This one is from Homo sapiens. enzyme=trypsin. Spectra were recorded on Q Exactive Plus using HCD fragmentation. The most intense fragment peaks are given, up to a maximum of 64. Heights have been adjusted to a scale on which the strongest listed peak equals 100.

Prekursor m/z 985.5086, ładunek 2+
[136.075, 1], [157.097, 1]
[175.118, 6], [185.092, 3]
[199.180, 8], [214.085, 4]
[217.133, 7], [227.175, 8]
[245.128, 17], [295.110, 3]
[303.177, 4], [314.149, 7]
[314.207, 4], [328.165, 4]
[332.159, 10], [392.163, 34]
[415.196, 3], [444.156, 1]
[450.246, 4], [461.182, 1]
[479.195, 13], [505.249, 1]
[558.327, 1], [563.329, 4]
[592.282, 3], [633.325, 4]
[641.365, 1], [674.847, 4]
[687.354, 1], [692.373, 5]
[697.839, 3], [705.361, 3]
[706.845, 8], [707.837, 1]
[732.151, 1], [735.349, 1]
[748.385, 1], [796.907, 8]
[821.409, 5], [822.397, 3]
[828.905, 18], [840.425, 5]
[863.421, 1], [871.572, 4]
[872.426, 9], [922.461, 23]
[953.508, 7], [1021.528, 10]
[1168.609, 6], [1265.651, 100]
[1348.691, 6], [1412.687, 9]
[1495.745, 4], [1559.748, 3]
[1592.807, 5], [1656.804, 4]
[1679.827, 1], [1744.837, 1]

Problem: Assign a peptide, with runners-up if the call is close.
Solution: LLSPFM[+15.9949]PFVTEELFQR
How sure: 0.99

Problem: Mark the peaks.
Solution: int SP-CO at 157.097, y_1 at 175.118, int SP at 185.092, a_2 at 199.180, int PF-CO at 217.133, b_2 at 227.175, int PF at 245.128, int FM[+15.9949] at 295.110, y_2 at 303.177, int SPF-H2O at 314.149, b_3 at 314.207, int SPF at 332.159, int PFM[+15.9949] at 392.163, y_3 at 450.246, int SPFM[+15.9949] at 479.195, b_5 at 558.327, y_4 at 563.329, y_10^2+ at 633.325, b_6-CH4SO at 641.365, y_11-CH4SO^2+ at 674.847, b_6-H2O at 687.354, y_5 at 692.373, y_11-H2O^2+ at 697.839, b_6 at 705.361, y_11^2+ at 706.845, int PFM[+15.9949]PFV at 735.349, y_13-CH4SO^2+ at 796.907, y_6 at 821.409, y_13^2+ at 828.905, y_14-CH4SO^2+ at 840.425, y_14-H2O^2+ at 863.421, y_14^2+ at 872.426, y_7 at 922.461, p-CH4SO^2+ at 953.508, y_8 at 1021.528, y_10 at 1265.651, y_11-CH4SO at 1348.691, y_11 at 1412.687, y_12-CH4SO at 1495.745, y_12 at 1559.748, y_13-CH4SO at 1592.807, y_13 at 1656.804

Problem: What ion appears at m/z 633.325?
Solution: At m/z 633.325: y_10^2+, corresponding to the last 10 residues (PFVTEELFQR), charge 2+.

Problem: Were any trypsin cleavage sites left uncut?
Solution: No missed sites.